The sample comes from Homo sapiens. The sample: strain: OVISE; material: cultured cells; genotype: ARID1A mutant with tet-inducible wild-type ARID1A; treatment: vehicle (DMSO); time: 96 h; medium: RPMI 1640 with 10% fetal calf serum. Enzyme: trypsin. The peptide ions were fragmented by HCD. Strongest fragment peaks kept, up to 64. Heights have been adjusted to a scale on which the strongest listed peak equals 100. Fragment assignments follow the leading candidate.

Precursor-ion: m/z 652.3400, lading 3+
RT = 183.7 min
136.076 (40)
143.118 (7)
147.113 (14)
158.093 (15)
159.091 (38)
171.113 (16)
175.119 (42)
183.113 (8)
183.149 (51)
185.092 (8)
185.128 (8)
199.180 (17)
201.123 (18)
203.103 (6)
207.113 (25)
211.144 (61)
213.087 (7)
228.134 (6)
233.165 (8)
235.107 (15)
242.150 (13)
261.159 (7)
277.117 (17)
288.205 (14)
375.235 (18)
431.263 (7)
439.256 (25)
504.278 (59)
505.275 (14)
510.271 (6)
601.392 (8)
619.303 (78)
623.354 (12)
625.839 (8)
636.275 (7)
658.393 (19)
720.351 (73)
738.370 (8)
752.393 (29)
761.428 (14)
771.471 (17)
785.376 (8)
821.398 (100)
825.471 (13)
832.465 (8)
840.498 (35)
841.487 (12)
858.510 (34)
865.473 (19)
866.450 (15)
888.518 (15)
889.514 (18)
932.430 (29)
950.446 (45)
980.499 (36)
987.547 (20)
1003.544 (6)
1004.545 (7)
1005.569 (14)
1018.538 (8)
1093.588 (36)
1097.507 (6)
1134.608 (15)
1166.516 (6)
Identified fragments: [(175.12, "y1"), (288.21, "y2"), (375.24, "y3"), (504.28, "y4"), (619.30, "y5"), (720.35, "y6"), (821.40, "y7"), (950.45, "y8"), (1097.51, "y9"), (171.11, "b1"), (431.26, "b3"), (658.39, "b6"), (771.47, "b7"), (858.51, "b8"), (1005.57, "b9"), (1134.61, "b10"), (158.09, "y1-NH3"), (932.43, "y8-H2O"), (1166.52, "y10-H2O"), (840.50, "b8-H2O"), (841.49, "b8-NH3"), (143.12, "a1"), (183.11, "int. LS-H2O"), (185.09, "int. TT-H2O"), (201.12, "int. LS"), (203.10, "int. TT"), (207.11, "int. SF-CO"), (228.13, "int. IGG"), (233.17, "int. LF-CO"), (235.11, "int. SF"), (261.16, "int. LF"), (277.12, "int. FE")]
Candidate: [Acetyl]-KLFIGGLSFETTDESLR (very high)
Molecular formula: C88H139N21O29
Calculated monoisotopic mass: 1954.0048 Da
Error: -3.4 ppm
Cleavages seen: 13 of 16